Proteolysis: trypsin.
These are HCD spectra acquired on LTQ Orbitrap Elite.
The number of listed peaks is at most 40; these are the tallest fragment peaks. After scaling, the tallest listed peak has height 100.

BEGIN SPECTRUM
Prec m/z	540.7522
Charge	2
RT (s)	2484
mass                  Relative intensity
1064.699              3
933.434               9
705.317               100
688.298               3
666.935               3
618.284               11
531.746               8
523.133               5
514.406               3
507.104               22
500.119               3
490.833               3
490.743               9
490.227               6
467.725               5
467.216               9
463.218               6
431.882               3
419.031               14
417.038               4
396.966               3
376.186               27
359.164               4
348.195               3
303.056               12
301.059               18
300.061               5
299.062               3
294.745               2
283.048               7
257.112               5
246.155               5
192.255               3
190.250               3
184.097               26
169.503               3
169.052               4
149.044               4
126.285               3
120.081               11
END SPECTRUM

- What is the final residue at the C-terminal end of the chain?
  Arginine, R.

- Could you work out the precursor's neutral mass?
  1079.490 Da. Working: subtract the proton mass 1.00728 from the m/z, then multiply by 2.

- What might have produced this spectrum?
  FK(succ)SQDEAR 99%

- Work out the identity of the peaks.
    120.08 Imm-F
  246.16 y2
  348.20 a2
  359.16 b2-NH3
  376.19 b2
  463.22 b3
  467.22 y7²⁺
  490.23 y4
  531.75 precursor-H2O²⁺
  618.28 y5
  688.30 b5-H2O
  705.32 y6
  933.43 y7

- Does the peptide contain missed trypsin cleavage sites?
  It has none.

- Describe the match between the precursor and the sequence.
  Error in ppm: +1.4 (calculated m/z 540.7515).

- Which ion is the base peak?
  The peak at m/z 705.317 belongs to y6, i.e. the last 6 residues (SQDEAR), charge 1+.